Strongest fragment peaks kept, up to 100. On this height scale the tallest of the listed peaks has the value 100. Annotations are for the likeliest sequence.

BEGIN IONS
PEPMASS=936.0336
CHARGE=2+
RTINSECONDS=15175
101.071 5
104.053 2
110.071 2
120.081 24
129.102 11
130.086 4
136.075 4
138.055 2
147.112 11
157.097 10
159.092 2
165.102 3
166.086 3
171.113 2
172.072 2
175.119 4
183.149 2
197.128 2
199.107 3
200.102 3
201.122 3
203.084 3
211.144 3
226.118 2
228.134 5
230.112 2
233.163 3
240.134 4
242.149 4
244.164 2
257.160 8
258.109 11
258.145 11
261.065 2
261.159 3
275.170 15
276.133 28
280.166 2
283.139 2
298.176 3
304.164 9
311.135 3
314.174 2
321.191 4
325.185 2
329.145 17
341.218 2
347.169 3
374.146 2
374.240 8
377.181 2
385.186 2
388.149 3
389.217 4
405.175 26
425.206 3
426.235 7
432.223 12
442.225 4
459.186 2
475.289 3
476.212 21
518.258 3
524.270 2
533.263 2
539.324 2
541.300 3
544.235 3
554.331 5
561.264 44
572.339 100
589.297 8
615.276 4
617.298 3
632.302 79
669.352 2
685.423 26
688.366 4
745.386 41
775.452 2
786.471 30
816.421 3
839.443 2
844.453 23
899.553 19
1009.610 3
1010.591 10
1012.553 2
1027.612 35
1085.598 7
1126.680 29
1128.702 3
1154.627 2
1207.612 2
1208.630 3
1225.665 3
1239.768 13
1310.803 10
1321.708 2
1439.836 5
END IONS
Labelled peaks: y5 = 572.339, b5 = 632.302, b4 = 561.264, b6 = 745.386, y9 = 1027.612, y7 = 786.471, y10 = 1126.680, int FQ = 276.133, int FQE = 405.175, y6 = 685.423, imm(F) = 120.081, b7 = 844.453, int FQEA = 476.212, y8 = 899.553, int QEA = 329.145, y2 = 275.170, y11 = 1239.768, b3 = 432.223, a1 = 129.102, int QE = 258.109, y2-NH3 = 258.145, y1 = 147.112, y12 = 1310.803, y9-NH3 = 1010.591, b1 = 157.097, b2 = 304.164, y2-H2O = 257.160, y3 = 374.240, int PTVQ = 426.235, b9 = 1085.598, imm(Q) = 101.071, y5-H2O = 554.331, int VQ = 228.134, y13 = 1439.836, y1-NH3 = 130.086, int QI = 242.149, b5-NH3 = 615.276, y4 = 475.289, int TV = 201.122, int QEA-H2O = 311.135, y9-H2O = 1009.610, int PT = 199.107, b4-NH3 = 544.235, int LP = 211.144, int PTV = 298.176, int LP-CO = 183.149, y14-H2O++ = 775.452, int PTV-H2O = 280.166, int QE-CO = 230.112, int LVQ = 341.218, int PT-CO = 171.113
Peptide: [+43.0058]-IFQEALVQITLPTVQK (confident)
Elemental formula: C86H143N21O25
Calculated monoisotopic mass: 1870.0564 Da
Precursor error: -2.0 ppm
Share of listed intensity explained: 85%
Protein: Protein Niban 1 (NIBAN1, Q9BZQ8)
Organism: Homo sapiens
Residues whose order the peaks leave open: none

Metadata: Derived from Homo sapiens. Conditions of this sample: material: cell line; strain: 59M. The peptides come from proteins digested with trypsin. Frag. method: HCD.